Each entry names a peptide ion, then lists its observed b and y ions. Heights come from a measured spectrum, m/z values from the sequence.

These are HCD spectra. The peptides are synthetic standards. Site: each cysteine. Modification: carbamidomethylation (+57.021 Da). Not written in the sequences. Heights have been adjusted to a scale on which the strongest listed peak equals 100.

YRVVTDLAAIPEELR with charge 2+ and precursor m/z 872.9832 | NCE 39
175.119 81 y1
288.203 100 y2
320.172 37 b2
417.246 26 y3
419.240 7 b3
424.237 4 b7^2+
459.756 4 b8^2+
495.274 3 b9^2+
518.309 4 b4
546.288 1 y4
619.356 4 b5
643.341 40 y5
734.383 79 b6
756.425 11 y6
791.452 4 y14^2+
827.462 16 y7
847.467 9 b7
898.499 20 y8
918.504 14 b8
989.541 39 b9
1011.583 59 y9
1102.625 16 b10
1126.610 13 y10
1227.658 20 y11
1326.726 14 y12
1328.721 11 b12
1425.795 13 y13
1457.763 10 b13

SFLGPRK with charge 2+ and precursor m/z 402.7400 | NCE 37
147.113 7 y1
229.148 2 y4^2+
235.108 32 b2
285.690 6 y5^2+
303.214 1 y2
359.224 1 y6^2+
400.267 16 y3
457.288 100 y4
570.372 95 y5
717.441 5 y6

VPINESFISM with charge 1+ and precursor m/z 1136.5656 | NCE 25
197.128 3 b2
237.090 1 y2
310.213 2 b3
424.255 12 b4
553.298 34 b5
640.330 26 b6
713.317 2 y6
787.398 59 b7
827.360 5 y7
900.483 100 b8
987.515 18 b9
1037.497 11 y9

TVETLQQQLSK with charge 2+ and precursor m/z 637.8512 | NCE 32
147.113 12 y1
201.123 100 b2
234.145 36 y2
302.177 1 y5^2+
330.166 22 b3
347.229 16 y3
366.206 2 y6^2+
422.748 4 y7^2+
431.214 11 b4
473.272 2 y8^2+
475.287 21 y4
537.793 1 y9^2+
544.298 2 b5
587.327 4 y10^2+
603.346 31 y5
672.356 1 b6
731.405 45 y6
800.415 2 b7
844.489 32 y7
945.536 50 y8
1074.579 89 y9
1173.647 2 y10

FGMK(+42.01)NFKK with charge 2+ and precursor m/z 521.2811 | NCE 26
147.113 60 y1
205.097 27 b2
275.208 13 y2
353.716 5 y5^2+
419.236 58 y6^2+
422.276 6 y3
447.747 100 y7^2+
506.243 13 b4
536.319 26 y4
620.286 10 b5
706.425 52 y5
767.354 18 b6
837.465 34 y6
894.487 73 y7

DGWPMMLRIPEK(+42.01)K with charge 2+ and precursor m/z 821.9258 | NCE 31
147.113 11 y1
317.218 24 y2
359.135 9 b3
456.188 2 b4
543.314 17 y4
594.336 2 y9^2+
642.862 100 y10^2+
656.398 3 y5
735.902 4 y11^2+
764.412 7 y12^2+
812.499 7 y6
925.583 4 y7
987.454 8 b8
1056.623 12 y8
1100.538 11 b9
1187.664 18 y9
1284.717 64 y10
1326.633 9 b11

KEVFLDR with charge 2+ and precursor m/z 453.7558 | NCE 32
175.119 36 y1
258.145 6 b2
290.146 4 y2
357.213 5 b3
403.230 12 y3
504.282 2 b4
550.298 48 y4
649.367 96 y5
732.393 2 b6
778.409 100 y6

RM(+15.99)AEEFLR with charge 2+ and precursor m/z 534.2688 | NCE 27
175.119 100 y1
288.203 5 y2
304.144 2 b2
375.181 3 b3
390.671 4 b6^2+
435.271 53 y3
447.213 5 b7^2+
504.223 25 b4
564.314 34 y4
633.266 51 b5
693.357 5 y5
764.394 17 y6
780.334 35 b6
893.419 43 b7
911.429 22 y7

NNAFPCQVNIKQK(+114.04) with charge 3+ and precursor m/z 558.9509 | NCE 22
229.093 17 b2
300.130 14 b3
372.722 2 y5^2+
422.256 2 y6^2+
447.199 7 b4
517.309 10 y3
566.301 3 y8^2+
614.827 100 y9^2+
630.393 4 y4
688.361 42 y10^2+
707.848 3 b12^2+
723.880 23 y11^2+
780.901 8 y12^2+
832.341 4 b7
843.505 6 y6
971.563 2 y7
1228.647 1 y9